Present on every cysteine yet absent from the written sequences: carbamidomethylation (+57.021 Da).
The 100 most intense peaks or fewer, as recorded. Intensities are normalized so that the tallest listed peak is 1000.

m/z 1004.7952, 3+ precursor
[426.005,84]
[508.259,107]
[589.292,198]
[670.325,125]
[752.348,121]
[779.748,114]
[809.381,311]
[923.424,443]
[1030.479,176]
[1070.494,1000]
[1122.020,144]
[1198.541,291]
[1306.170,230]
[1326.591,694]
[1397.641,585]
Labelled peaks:
y5	589.292
y6 +Y	752.348
y7 +G	809.381
y8 +N	923.424
y9 +F	1070.494
y10 +Q	1198.541
y11 +Q	1326.591
y12 +A	1397.641
b5	508.259
Rank 1: GFGFVTM[+15.9949]SSVSEVEAAAQQFNGYELDGR [0.90]
Chemical formula: C131H194N34O46S | Theoretical neutral mass: 3011.3607 Da | Intensity explained: 81% | Measured neutral mass: 3011.364 Da | Order not shown by the fragments: G1-V5, T6-A16, E24-R28

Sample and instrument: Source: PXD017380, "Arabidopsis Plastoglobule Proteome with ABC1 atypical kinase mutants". Taxon: Arabidopsis thaliana. Sample conditions: strain: Col-0; time: 2.5 weeks growth; medium: soil, 16 hour photoperiod. Protease: trypsin. Which instrument? Q Exactive.